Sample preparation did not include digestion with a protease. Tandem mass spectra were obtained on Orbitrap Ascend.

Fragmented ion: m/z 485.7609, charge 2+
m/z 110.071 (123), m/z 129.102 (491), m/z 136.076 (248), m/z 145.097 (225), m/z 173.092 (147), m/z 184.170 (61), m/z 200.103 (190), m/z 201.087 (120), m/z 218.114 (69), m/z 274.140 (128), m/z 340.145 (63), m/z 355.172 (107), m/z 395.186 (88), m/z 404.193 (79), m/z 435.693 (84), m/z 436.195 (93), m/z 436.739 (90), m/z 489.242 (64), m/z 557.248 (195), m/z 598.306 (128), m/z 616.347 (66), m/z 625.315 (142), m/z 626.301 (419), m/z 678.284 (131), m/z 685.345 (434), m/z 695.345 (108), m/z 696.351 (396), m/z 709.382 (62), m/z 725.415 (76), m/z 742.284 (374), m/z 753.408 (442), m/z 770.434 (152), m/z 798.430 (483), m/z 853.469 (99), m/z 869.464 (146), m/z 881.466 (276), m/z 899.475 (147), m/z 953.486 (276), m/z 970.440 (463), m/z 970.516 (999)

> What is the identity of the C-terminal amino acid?
That is alanine (A).

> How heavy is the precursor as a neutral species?
It comes to 969.507 Da, via (m/z − 1.00728) × 2.

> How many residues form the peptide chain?
The peptide has 9 residues.

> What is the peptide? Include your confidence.
TAIKAMHQA
Confidence: firm, 99%

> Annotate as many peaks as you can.
y2+ 218.11 | y3+ 355.17 | y5+ 557.25 | y6+ 685.35 | y7+ 798.43 | y8+ 869.46 | b2+ 173.09 | b6+ 616.35 | b7+ 753.41 | b8+ 881.47 | y2-H2O+ 200.10 | y2-NH3+ 201.09 | a2+ 145.10 | a7+ 725.42 | a8+ 853.47 | precursor+ 970.52 | AMH internal 340.15 | imm H 110.07

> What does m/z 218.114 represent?
mz=218.114; ion=y2+; description=the last 2 residues (QA), charge 1+